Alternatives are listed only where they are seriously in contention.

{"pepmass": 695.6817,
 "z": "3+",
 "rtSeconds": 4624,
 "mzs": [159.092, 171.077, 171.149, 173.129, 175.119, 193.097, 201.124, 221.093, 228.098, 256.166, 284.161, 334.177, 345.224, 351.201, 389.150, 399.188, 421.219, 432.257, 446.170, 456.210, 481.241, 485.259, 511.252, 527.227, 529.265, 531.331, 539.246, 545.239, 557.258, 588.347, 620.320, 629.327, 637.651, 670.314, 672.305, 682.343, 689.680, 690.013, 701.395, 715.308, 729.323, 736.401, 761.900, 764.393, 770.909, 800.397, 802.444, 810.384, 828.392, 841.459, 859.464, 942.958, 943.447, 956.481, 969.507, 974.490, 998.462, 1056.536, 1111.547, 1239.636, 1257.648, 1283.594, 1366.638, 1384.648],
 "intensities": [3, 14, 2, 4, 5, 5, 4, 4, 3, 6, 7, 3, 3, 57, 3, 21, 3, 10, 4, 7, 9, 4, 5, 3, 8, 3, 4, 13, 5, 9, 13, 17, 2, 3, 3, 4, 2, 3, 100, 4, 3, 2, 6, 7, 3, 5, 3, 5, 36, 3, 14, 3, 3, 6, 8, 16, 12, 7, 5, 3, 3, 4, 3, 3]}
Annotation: 175.119 (y1), 345.224 (y3), 432.257 (y4), 531.331 (y5), 588.347 (y6), 701.395 (y7), 351.201 (y7(2+)), 802.444 (y8), 859.464 (y9), 974.490 (y10), 1257.648 (y13), 629.327 (y13(2+)), 770.909 (y16(2+)), 545.239 (b6), 715.308 (b8), 828.392 (b9), 998.462 (b11), 1111.547 (b12), 1283.594 (b14), 1384.648 (b15), 841.459 (y9-18), 956.481 (y10-18), 1239.636 (y13-18), 620.320 (y13-18(2+)), 761.900 (y16-18(2+)), 481.241 (b6-64), 527.227 (b6-18), 764.393 (b9-64), 810.384 (b9-18), 1366.638 (b15-18), 800.397 (a9), 689.680 (precursor-18(3+)), 690.013 (precursor-17(3+)), 171.077 (int P(+15.99)G), 284.161 (int P(+15.99)GL), 389.150 (int PSGM(+15.99)), 399.188 (int P(+15.99)GLD), 456.210 (int P(+15.99)GLDG), 557.258 (int P(+15.99)GLDGT)
Candidate peptides:
1. VGPSGM(+15.99)P(+15.99)GLP(+15.99)GLDGTP(+15.99)GVSGLR, 50%
2. VGP(+15.99)SGMP(+15.99)GLP(+15.99)GLDGTP(+15.99)GVSGLR, 25%
These differ only in where the modification sits.
Neutral mass: 2084.023 Da

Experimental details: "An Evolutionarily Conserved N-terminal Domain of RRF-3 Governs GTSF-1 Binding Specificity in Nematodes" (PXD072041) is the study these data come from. The study covers Caenorhabditis briggsae and Pristionchus pacificus. Digestion of the proteins employed trypsin. Instrument = Q Exactive Plus; fragmentation = HCD.